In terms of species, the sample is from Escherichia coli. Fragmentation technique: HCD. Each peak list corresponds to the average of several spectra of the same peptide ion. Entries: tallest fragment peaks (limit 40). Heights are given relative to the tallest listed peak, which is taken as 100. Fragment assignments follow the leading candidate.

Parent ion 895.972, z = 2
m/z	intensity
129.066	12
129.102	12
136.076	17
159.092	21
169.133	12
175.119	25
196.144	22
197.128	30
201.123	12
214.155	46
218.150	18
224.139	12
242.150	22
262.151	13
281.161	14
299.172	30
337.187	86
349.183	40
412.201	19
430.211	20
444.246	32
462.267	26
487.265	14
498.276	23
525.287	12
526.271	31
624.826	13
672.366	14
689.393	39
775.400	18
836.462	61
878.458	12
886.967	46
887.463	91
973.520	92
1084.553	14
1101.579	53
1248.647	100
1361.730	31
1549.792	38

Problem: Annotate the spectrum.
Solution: 175.119 = y1, 262.151 = y2, 349.183 = y3, 462.267 = y4, 689.393 = y6, 836.462 = y7, 973.520 = y8, 487.265 = y8^2, 1101.579 = y9, 1248.647 = y10, 624.826 = y10^2, 1361.730 = y11, 1549.792 = y13, 775.400 = y13^2, 242.150 = b2, 299.172 = b3, 430.211 = b4, 224.139 = b2-H2O, 281.161 = b3-H2O, 412.201 = b4-H2O, 525.287 = b5-H2O, 526.271 = b5-NH3, 214.155 = a2, 886.967 = parent-H2O^2, 887.463 = parent-NH3^2, 201.123 = LS internal

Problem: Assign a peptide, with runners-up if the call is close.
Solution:
1. QIGMIFQHFNLLSSR | 99%